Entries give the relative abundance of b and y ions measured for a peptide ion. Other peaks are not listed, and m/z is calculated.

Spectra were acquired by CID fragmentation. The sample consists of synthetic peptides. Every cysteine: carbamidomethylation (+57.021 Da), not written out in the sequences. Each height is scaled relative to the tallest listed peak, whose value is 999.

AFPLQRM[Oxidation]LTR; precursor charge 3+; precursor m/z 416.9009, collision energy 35
175.119 5 y1
219.113 207 b2
276.167 2 y2
316.166 5 b3
346.697 5 y5++
357.208 4 b6++
389.251 4 y3
410.727 20 y6++
429.250 2 b4
430.726 3 b7++
467.269 21 y7++
487.268 3 b8++
515.795 999 y8++
536.286 4 y4
537.792 2 b9++
557.308 9 b5
589.329 6 y9++

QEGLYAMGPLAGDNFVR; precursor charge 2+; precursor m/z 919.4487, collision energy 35
258.108 2 b2
274.187 2 y2
315.130 11 b3
421.256 20 y3
428.214 36 b4
446.238 13 y8++
494.764 10 y9++
523.275 11 y10++
535.299 89 y4
591.277 40 b5
624.314 31 y12++
650.326 41 y5
662.314 61 b6
705.845 57 y13++
707.347 332 y6
762.387 14 y14++
778.384 145 y7
790.898 54 y15++
793.355 133 b7
850.376 80 b8
855.419 56 y16++
891.468 35 y8
947.429 9 b9
988.521 426 y9
1045.542 999 y10
1060.513 42 b10
1131.550 96 b11
1176.583 470 y11
1188.572 15 b12
1247.620 407 y12
1303.599 55 b13
1410.683 208 y13
1417.642 16 b14
1523.767 13 y14
1564.710 11 b15
1580.789 44 y15
1663.778 50 b16
1709.832 5 y16

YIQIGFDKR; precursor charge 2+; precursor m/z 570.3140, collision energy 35
175.119 97 y1
277.155 183 b2
283.158 5 y4++
303.214 999 y2
311.669 8 y5++
368.211 12 y6++
405.213 643 b3
418.241 57 y3
432.240 333 y7++
483.258 8 b8++
488.782 187 y8++
518.297 138 b4
565.309 38 y4
575.319 33 b5
622.331 918 y5
722.387 48 b6
735.415 656 y6
837.414 474 b7
863.473 598 y7
965.509 21 b8
976.557 11 y8

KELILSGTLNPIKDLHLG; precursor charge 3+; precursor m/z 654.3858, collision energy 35
186.118 1 b3++
189.123 18 y2
220.137 1 y4++
242.660 10 b4++
258.145 51 b2
277.650 3 y5++
299.202 6 b5++
326.182 87 y3
341.698 26 y6++
371.229 72 b3
398.240 21 y7++
421.753 34 b8++
439.266 315 y4
446.766 257 y8++
478.295 21 b9++
484.313 121 b4
503.788 126 y9++
535.316 56 b10++
554.293 109 y5
560.330 114 y10++
597.397 190 b5
610.854 52 y11++
639.364 118 y12++
640.385 45 b12++
682.388 299 y6
682.880 299 y13++
684.429 82 b6
704.432 86 b13++
739.422 234 y14++
741.451 46 b7
761.946 642 b14++
795.964 215 y15++
818.488 353 b15++
842.498 145 b8
852.506 617 y16++
887.017 999 b16++
892.525 381 y8
917.028 558 y17++
943.559 11 b17++
955.582 137 b9
1006.568 101 y9
1069.625 187 b10
1119.652 26 y10
1166.678 4 b11
1220.700 4 y11
1277.721 11 y12
1279.762 29 b12
1364.753 11 y13
1407.857 1 b13
1477.837 3 y14
1522.884 1 b14
1590.921 1 y15
1635.968 2 b15

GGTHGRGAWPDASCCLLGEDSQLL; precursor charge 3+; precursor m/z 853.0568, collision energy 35
245.186 23 y2
312.154 22 b7++
347.673 42 b8++
353.157 27 b4
373.245 28 y3
410.178 27 b5
440.712 240 b9++
460.277 43 y4
489.239 13 b10++
546.752 94 b11++
566.279 32 b6
575.304 48 y5
582.271 115 b12++
623.301 62 b7
625.787 101 b13++
694.338 92 b8
704.346 93 y6
705.802 117 b14++
761.368 279 y7
785.817 183 b15++
842.359 285 b16++
874.452 114 y8
880.417 81 b9
898.901 999 b17++
927.412 63 b18++
977.470 35 b10
987.536 43 y9
991.933 386 b19++
1074.496 48 y19++
1092.963 269 b21++
1103.007 23 y20++
1163.534 74 b12
1222.060 41 y22++
1250.566 40 b13
1250.571 40 y23++
1307.597 44 y11
1394.629 43 y12
1410.597 5 b14
1465.666 19 y13
1570.627 5 b15
1677.746 46 y15
1683.711 2 b16

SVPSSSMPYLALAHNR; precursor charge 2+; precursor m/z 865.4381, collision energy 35
284.160 2 b3
289.162 9 y2
371.193 4 b4
426.221 22 y3
458.225 5 b5
479.267 3 y8++
497.258 37 y4
545.257 3 b6
593.313 9 y10++
610.342 30 y5
636.830 10 y11++
676.297 18 b7
680.346 25 y12++
681.379 42 y6
721.361 9 b14++
772.388 999 y14++
794.463 19 y7
936.413 1 b9
957.526 12 y8
1049.497 8 b10
1054.579 335 y9
1120.534 3 b11
1185.620 36 y10
1233.618 6 b12
1272.652 23 y11
1304.656 5 b13
1359.684 11 y12
1441.714 13 b14
1446.716 11 y13
1543.769 19 y14
1555.757 7 b15

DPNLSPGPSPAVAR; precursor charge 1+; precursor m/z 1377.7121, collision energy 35
416.262 1 y4
440.214 1 b4
513.314 3 y5
527.246 1 b5
600.346 1 y6
624.299 1 b6
681.320 1 b7
697.399 2 y7
754.421 2 y8
778.373 1 b8
851.473 12 y9
865.405 1 b9
938.505 5 y10
962.458 1 b10
1033.495 1 b11
1051.589 8 y11
1132.563 2 b12
1165.632 45 y12
1203.600 3 b13
1262.685 999 y13

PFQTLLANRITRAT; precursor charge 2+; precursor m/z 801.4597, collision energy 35
245.128 56 b2
347.204 36 y3
373.187 272 b3
416.243 12 y7++
448.251 75 y4
451.762 30 y8++
474.235 102 b4
508.304 29 y9++
521.296 82 b9++
561.336 131 y5
564.846 67 y10++
587.319 122 b5
615.370 40 y11++
628.362 179 b11++
679.399 150 y12++
700.403 224 b6
706.412 999 b12++
717.437 97 y6
741.931 988 b13++
752.933 270 y13++
771.440 374 b7
831.480 14 y7
885.483 451 b8
902.517 51 y8
1015.601 53 y9
1041.584 120 b9
1128.685 24 y10
1154.668 75 b10
1229.732 25 y11
1255.716 65 b11
1357.791 9 y12

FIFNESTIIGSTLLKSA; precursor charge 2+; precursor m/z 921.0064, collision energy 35
261.160 5 b2
305.182 114 y3
408.228 28 b3
418.266 83 y4
445.271 32 y9++
522.271 46 b4
531.350 78 y5
552.337 8 y11++
632.398 107 y6
651.314 160 b5
660.374 17 y13++
717.396 36 y14++
719.430 185 y7
738.346 69 b6
776.451 999 y8
790.930 254 y15++
832.967 38 b15++
847.472 52 y16++
876.483 134 b16++
889.535 888 y9
952.477 194 b8
1002.619 232 y10
1065.562 289 b9
1103.667 168 y11
1122.583 87 b10
1190.699 375 y12
1209.615 68 b11
1310.663 28 b12
1319.742 116 y13
1423.747 61 b13
1433.785 157 y14
1536.831 214 b14
1580.853 101 y15
1664.926 10 b15
1693.937 1 y16

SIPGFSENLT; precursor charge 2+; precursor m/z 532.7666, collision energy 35
201.123 326 b2
233.150 10 y2
298.176 21 b3
347.193 10 y3
355.198 5 b4
476.235 85 y4
502.266 183 b5
563.267 121 y5
589.298 18 b6
710.336 14 y6
718.341 28 b7
767.357 30 y7
832.384 13 b8
864.410 999 y8
945.468 14 b9
977.494 2 y9

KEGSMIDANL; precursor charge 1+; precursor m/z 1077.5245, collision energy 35
315.166 4 b3
317.182 1 y3
402.198 13 b4
432.209 8 y4
533.239 68 b5
545.293 24 y5
646.323 357 b6
676.333 16 y6
761.350 999 b7
763.365 10 y7
820.387 39 y8
832.387 477 b8
946.430 515 b9
949.430 85 y9